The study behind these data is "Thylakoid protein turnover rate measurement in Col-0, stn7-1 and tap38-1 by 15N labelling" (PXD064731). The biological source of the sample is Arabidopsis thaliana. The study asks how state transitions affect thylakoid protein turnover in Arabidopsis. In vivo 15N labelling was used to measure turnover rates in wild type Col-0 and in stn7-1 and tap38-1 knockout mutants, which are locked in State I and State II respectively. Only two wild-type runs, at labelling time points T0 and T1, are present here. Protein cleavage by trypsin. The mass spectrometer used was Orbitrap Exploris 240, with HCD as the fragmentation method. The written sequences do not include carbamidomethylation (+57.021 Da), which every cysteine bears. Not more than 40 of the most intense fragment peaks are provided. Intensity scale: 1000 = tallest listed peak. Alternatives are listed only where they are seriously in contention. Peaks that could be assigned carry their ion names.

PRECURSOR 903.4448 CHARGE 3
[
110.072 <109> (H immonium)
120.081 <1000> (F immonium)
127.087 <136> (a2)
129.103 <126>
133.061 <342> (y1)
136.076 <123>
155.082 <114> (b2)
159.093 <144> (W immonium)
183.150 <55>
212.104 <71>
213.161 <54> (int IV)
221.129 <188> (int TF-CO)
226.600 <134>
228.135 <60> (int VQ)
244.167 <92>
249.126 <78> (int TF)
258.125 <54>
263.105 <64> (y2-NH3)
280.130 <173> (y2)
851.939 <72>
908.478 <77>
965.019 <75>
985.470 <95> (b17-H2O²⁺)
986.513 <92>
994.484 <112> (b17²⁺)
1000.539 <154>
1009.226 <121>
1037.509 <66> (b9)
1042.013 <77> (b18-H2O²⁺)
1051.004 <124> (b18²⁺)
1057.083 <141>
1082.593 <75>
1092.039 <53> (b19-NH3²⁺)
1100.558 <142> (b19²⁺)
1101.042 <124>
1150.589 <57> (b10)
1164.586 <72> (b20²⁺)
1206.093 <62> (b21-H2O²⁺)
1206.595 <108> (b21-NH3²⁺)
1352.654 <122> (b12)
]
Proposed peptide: GPFEN[+0.9840]LLQHLSDPWHNTIVQTFN (confidence 0.55) or GPFENLLQ[+0.9840]HLSDPWHNTIVQTFN (confidence 0.30) or other (confidence 0.15)